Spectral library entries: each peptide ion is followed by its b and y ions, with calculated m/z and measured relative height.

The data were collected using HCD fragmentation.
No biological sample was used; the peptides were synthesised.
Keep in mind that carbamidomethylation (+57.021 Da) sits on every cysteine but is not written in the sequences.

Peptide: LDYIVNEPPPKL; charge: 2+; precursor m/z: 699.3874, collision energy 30
229.118 (rel. int. 26) "b2" / 260.197 (rel. int. 4) "y2" / 357.250 (rel. int. 10) "y3" / 392.182 (rel. int. 58) "b3" / 454.302 (rel. int. 29) "y4"
505.266 (rel. int. 10) "b4" / 551.355 (rel. int. 100) "y5" / 604.334 (rel. int. 2) "b5" / 680.398 (rel. int. 4) "y6" / 794.441 (rel. int. 27) "y7"
847.420 (rel. int. 4) "b7" / 893.509 (rel. int. 64) "y8" / 1006.593 (rel. int. 20) "y9" / 1169.656 (rel. int. 13) "y10" / 1284.683 (rel. int. 5) "y11"

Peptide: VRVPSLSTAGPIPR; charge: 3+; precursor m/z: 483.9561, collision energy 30
175.119 (rel. int. 2) "y1" / 241.658 (rel. int. 14) "y4^2" / 256.177 (rel. int. 2) "b2" / 270.169 (rel. int. 7) "y5^2" / 272.172 (rel. int. 15) "y2"
326.711 (rel. int. 3) "b6^2" / 355.245 (rel. int. 4) "b3" / 370.227 (rel. int. 3) "b7^2" / 385.256 (rel. int. 4) "y3" / 420.751 (rel. int. 2) "b8^2"
482.309 (rel. int. 42) "y4" / 539.330 (rel. int. 100) "y5" / 610.367 (rel. int. 30) "y6" / 652.414 (rel. int. 26) "b6" / 711.415 (rel. int. 10) "y7"
739.446 (rel. int. 9) "b7" / 798.447 (rel. int. 6) "y8" / 840.494 (rel. int. 8) "b8" / 911.531 (rel. int. 3) "y9" / 968.552 (rel. int. 5) "b10"

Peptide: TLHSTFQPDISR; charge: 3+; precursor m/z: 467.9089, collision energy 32
175.119 (rel. int. 10) "y1" / 262.151 (rel. int. 11) "y2" / 294.161 (rel. int. 23) "y5^2" / 344.177 (rel. int. 2) "b6^2" / 352.198 (rel. int. 14) "b3"
375.235 (rel. int. 40) "y3" / 439.230 (rel. int. 5) "b4" / 490.262 (rel. int. 27) "y4" / 540.278 (rel. int. 9) "b5" / 587.315 (rel. int. 100) "y5"
614.304 (rel. int. 1) "b11^2" / 687.346 (rel. int. 7) "b6" / 715.373 (rel. int. 2) "y6" / 815.405 (rel. int. 2) "b7"

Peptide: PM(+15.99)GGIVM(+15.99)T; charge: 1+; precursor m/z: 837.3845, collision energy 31
245.095 (rel. int. 45) "b2" / 267.101 (rel. int. 23) "y2" / 302.117 (rel. int. 19) "b3" / 359.138 (rel. int. 66) "b4" / 366.169 (rel. int. 22) "y3"
472.222 (rel. int. 100) "b5" / 571.291 (rel. int. 59) "b6" / 593.296 (rel. int. 5) "y6" / 718.326 (rel. int. 8) "b7"

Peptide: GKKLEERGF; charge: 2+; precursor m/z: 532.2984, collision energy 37
166.086 (rel. int. 2) "y1" / 186.124 (rel. int. 19) "b2" / 223.108 (rel. int. 2) "y2" / 314.219 (rel. int. 4) "b3" / 379.209 (rel. int. 7) "y3"
421.248 (rel. int. 1) "b7^2" / 427.303 (rel. int. 5) "b4" / 439.740 (rel. int. 20) "y7^2" / 503.788 (rel. int. 4) "y8^2" / 508.251 (rel. int. 26) "y4"
556.345 (rel. int. 1) "b5" / 637.294 (rel. int. 50) "y5" / 750.378 (rel. int. 100) "y6" / 878.473 (rel. int. 64) "y7"

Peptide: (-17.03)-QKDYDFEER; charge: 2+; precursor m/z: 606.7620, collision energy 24
175.119 (rel. int. 31) "y1" / 240.134 (rel. int. 73) "b2" / 304.162 (rel. int. 38) "y2" / 355.161 (rel. int. 59) "b3" / 433.204 (rel. int. 48) "y3"
518.225 (rel. int. 48) "b4" / 551.246 (rel. int. 3) "y8^2" / 580.273 (rel. int. 98) "y4" / 633.251 (rel. int. 66) "b5" / 695.299 (rel. int. 100) "y5"
780.320 (rel. int. 14) "b6" / 858.363 (rel. int. 49) "y6" / 909.362 (rel. int. 10) "b7" / 973.390 (rel. int. 84) "y7" / 1038.405 (rel. int. 12) "b8"

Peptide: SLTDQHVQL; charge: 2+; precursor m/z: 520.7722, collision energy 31
132.102 (rel. int. 12) "y1" / 201.123 (rel. int. 62) "b2" / 260.160 (rel. int. 12) "y2" / 302.171 (rel. int. 9) "b3" / 496.288 (rel. int. 26) "y4"
624.346 (rel. int. 21) "y5" / 682.315 (rel. int. 7) "b6" / 739.373 (rel. int. 23) "y6" / 781.384 (rel. int. 7) "b7" / 840.421 (rel. int. 100) "y7"

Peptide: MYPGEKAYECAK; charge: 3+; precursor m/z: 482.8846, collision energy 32
147.113 (rel. int. 11) "y1" / 218.150 (rel. int. 5) "y2" / 295.111 (rel. int. 9) "b2" / 378.181 (rel. int. 10) "y3" / 435.213 (rel. int. 5) "y7^2"
499.734 (rel. int. 2) "y8^2" / 507.223 (rel. int. 9) "y4" / 528.245 (rel. int. 22) "y9^2" / 576.771 (rel. int. 100) "y10^2" / 658.303 (rel. int. 8) "y11^2"
670.286 (rel. int. 17) "y5" / 741.324 (rel. int. 27) "y6" / 869.419 (rel. int. 11) "y7" / 998.461 (rel. int. 4) "y8" / 1055.483 (rel. int. 11) "y9"

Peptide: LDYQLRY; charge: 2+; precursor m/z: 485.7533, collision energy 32
182.081 (rel. int. 5) "y1" / 229.118 (rel. int. 25) "b2" / 338.182 (rel. int. 13) "y2" / 371.698 (rel. int. 4) "y5^2" / 392.182 (rel. int. 2) "b3"
451.266 (rel. int. 38) "y3" / 520.240 (rel. int. 2) "b4" / 579.325 (rel. int. 57) "y4" / 742.388 (rel. int. 100) "y5" / 789.425 (rel. int. 2) "b6"
857.415 (rel. int. 84) "y6"

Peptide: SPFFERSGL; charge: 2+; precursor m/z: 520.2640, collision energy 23
132.102 (rel. int. 4) "y1" / 185.092 (rel. int. 46) "b2" / 189.123 (rel. int. 3) "y2" / 276.155 (rel. int. 4) "y3" / 332.160 (rel. int. 32) "b3"
382.690 (rel. int. 2) "b6^2" / 426.206 (rel. int. 3) "b7^2" / 428.222 (rel. int. 63) "y7^2" / 432.257 (rel. int. 11) "y4" / 454.717 (rel. int. 5) "b8^2"
476.748 (rel. int. 100) "y8^2" / 479.229 (rel. int. 15) "b4" / 561.299 (rel. int. 51) "y5" / 608.271 (rel. int. 4) "b5" / 708.367 (rel. int. 92) "y6"
764.373 (rel. int. 5) "b6" / 855.436 (rel. int. 99) "y7" / 908.426 (rel. int. 4) "b8" / 952.489 (rel. int. 3) "y8"

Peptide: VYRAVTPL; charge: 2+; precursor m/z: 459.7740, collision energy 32
229.155 (rel. int. 100) "y2" / 330.202 (rel. int. 6) "y3" / 394.227 (rel. int. 3) "b7^2" / 419.240 (rel. int. 8) "b3" / 490.277 (rel. int. 9) "b4"
589.346 (rel. int. 20) "b5" / 656.409 (rel. int. 5) "y6" / 690.393 (rel. int. 65) "b6" / 819.472 (rel. int. 4) "y7"

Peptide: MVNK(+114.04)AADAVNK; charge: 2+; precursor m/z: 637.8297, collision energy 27
147.113 (rel. int. 10) "y1" / 231.116 (rel. int. 28) "b2" / 261.156 (rel. int. 37) "y2" / 345.159 (rel. int. 12) "b3" / 360.224 (rel. int. 9) "y3"
431.261 (rel. int. 21) "y4" / 458.221 (rel. int. 1) "b8^2" / 465.754 (rel. int. 10) "y8^2" / 522.775 (rel. int. 100) "y9^2" / 546.288 (rel. int. 21) "y5"
572.309 (rel. int. 19) "y10^2" / 587.297 (rel. int. 23) "b4" / 617.325 (rel. int. 45) "y6" / 658.334 (rel. int. 17) "b5" / 688.362 (rel. int. 81) "y7"
729.371 (rel. int. 9) "b6" / 844.398 (rel. int. 10) "b7" / 915.435 (rel. int. 9) "b8" / 930.500 (rel. int. 28) "y8" / 1014.504 (rel. int. 18) "b9"
1044.543 (rel. int. 60) "y9" / 1128.547 (rel. int. 6) "b10" / 1143.612 (rel. int. 5) "y10"

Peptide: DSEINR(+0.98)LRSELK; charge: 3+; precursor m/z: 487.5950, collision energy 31
147.113 (rel. int. 33) "y1" / 203.066 (rel. int. 35) "b2" / 260.197 (rel. int. 50) "y2" / 316.690 (rel. int. 4) "y5^2" / 332.109 (rel. int. 14) "b3"
373.232 (rel. int. 11) "y6^2" / 451.775 (rel. int. 8) "y7^2" / 476.271 (rel. int. 6) "y4" / 508.796 (rel. int. 84) "y8^2" / 565.338 (rel. int. 100) "y9^2"
629.859 (rel. int. 55) "y10^2" / 632.373 (rel. int. 9) "y5" / 673.375 (rel. int. 8) "y11^2" / 745.457 (rel. int. 18) "y6" / 902.542 (rel. int. 4) "y7"
1016.585 (rel. int. 8) "y8"

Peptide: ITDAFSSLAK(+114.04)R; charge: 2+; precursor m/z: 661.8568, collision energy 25
175.119 (rel. int. 11) "y1" / 215.139 (rel. int. 20) "b2" / 330.166 (rel. int. 25) "b3" / 401.203 (rel. int. 26) "b4" / 417.257 (rel. int. 11) "y2"
461.759 (rel. int. 6) "y7^2" / 488.294 (rel. int. 27) "y3" / 497.277 (rel. int. 4) "y8^2" / 548.271 (rel. int. 14) "b5" / 554.791 (rel. int. 21) "y9^2"
601.378 (rel. int. 19) "y4" / 605.315 (rel. int. 29) "y10^2" / 635.304 (rel. int. 4) "b6" / 688.410 (rel. int. 39) "y5" / 722.336 (rel. int. 3) "b7"
775.442 (rel. int. 100) "y6" / 835.420 (rel. int. 2) "b8" / 906.457 (rel. int. 3) "b9" / 922.510 (rel. int. 66) "y7" / 993.548 (rel. int. 21) "y8"
1108.575 (rel. int. 47) "y9" / 1148.595 (rel. int. 4) "b10" / 1209.622 (rel. int. 12) "y10"